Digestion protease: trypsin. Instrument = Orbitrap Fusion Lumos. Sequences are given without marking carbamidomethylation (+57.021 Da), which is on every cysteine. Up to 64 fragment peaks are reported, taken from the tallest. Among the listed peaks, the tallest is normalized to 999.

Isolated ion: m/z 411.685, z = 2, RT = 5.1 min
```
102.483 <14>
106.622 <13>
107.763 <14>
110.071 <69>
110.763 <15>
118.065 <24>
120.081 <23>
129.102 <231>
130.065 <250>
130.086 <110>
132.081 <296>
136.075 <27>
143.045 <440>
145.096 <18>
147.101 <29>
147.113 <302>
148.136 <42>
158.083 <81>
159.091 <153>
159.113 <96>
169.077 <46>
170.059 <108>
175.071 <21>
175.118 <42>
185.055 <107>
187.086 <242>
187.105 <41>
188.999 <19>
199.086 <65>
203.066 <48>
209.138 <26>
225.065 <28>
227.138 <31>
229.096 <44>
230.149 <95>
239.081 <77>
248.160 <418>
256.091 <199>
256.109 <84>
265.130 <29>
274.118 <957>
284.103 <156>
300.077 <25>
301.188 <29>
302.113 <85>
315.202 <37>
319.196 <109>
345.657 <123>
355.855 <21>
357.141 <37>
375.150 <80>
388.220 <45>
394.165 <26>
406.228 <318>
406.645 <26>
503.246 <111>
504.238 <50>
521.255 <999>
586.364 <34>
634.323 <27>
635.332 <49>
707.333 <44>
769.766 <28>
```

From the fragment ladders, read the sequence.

At charge 2+, a precursor m/z of 411.685 gives a neutral mass of 821.355 Da.

y ladder (C-terminus first), start = water + proton (19.018):
y1 147.113: +128.095 = K
y2 248.160: +101.047 = T
y3 319.196: +71.036 = A
y4 406.228: +87.032 = S
y5 521.255: +115.027 = D
y6 707.333: +186.078 = W
Delta mass, final y ion to intact peptide (MH+): 115.03 = D

Peptide match DWDSATK; calc. mass 821.356 Da.

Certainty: 99%
Peaks accounted for:
521.255: y5
274.118: a2
248.160: y2
406.228: y4
147.113: y1
129.102: y1-H2O
284.103: b2-H2O
159.091: imm W
345.657: y6-NH3(2+)
503.246: y5-H2O
130.086: y1-NH3
319.196: y3
185.055: internal-DS-H2O
230.149: y2-H2O
302.113: b2
375.150: internal-DSAT
203.066: internal-DS
388.220: y4-H2O
707.333: y6
301.188: y3-H2O
175.071: internal-DS-CO